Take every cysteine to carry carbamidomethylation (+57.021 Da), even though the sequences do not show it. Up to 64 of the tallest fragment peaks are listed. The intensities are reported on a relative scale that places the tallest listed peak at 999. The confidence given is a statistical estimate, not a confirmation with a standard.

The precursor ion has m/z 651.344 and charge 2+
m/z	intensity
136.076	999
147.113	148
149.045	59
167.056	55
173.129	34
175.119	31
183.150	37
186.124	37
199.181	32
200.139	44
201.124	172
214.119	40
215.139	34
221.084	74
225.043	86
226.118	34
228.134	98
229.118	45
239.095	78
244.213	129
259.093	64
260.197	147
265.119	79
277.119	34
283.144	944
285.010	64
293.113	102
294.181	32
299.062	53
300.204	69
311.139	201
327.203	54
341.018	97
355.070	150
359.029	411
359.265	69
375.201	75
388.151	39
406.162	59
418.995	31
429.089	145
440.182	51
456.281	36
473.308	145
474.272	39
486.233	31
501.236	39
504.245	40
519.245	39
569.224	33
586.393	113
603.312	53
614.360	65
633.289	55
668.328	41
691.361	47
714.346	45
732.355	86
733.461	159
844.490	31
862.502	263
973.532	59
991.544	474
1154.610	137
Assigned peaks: 136.076 = Y immonium; 147.113 = y1; 186.124 = int. NV-CO; 200.139 = int. LN-CO; 214.119 = int. NV; 228.134 = int. LN; 259.093 = int. EE; 260.197 = y2; 265.119 = int. YE-CO; 277.119 = int. EF; 283.144 = a2; 293.113 = int. YE; 311.139 = b2; 327.203 = int. LNV; 359.265 = y3; 375.201 = int. FLN; 388.151 = int. EEF-H2O; 406.162 = int. EEF; 440.182 = b3; 456.281 = y4-NH3; 473.308 = y4; 474.272 = int. FLNV; 504.245 = int. EFLN; 519.245 = int. EEFL; 569.224 = b4; 586.393 = y5; 733.461 = y6; 844.490 = y7-H2O; 862.502 = y7; 973.532 = y8-H2O; 991.544 = y8; 1154.610 = y9
Top hit: FYEEFLNVLK [99%]
Monoisotopic mass: 1300.6703 Da
Explained intensity: 67%
Bonds covered: 9 of 9
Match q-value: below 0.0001
From protein: TLDc domain-containing protein (EHI_000790, C4LZC8)
Location: 56-65
Order not shown by the fragments: none

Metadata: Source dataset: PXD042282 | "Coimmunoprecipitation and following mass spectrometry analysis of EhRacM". The origin of the sample is Entamoeba histolytica HM-1:IMSS. Digested with trypsin. Recorded on Orbitrap Fusion Lumos.